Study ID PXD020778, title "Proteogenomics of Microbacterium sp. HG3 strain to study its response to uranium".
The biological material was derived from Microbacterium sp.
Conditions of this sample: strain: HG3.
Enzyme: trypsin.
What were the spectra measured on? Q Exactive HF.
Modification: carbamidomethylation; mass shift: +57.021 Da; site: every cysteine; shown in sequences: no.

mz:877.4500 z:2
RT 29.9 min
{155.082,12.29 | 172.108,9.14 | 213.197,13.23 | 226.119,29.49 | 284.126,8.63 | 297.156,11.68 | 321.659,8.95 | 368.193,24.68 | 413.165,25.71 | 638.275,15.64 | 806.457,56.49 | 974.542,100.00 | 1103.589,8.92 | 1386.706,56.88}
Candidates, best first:
  AAPGAPDAEPAPPPTPAAR | 90%
Modified residues: none | Formula: C77H120N22O25 | Calculated monoisotopic mass: 1752.8795 Da | Matched intensity: 88% | Bonds covered: 5 of 18 | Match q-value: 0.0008 | Order taken from the database: A1-G4, P6-A8, P10-A11, P12-R19
Fragment matches:
806.457 y8
974.542 y10
1103.589 y11
1386.706 y14
297.156 b4
368.193 b5
155.082 internal PG
226.119 internal APG
284.126 internal APD
413.165 internal PDAE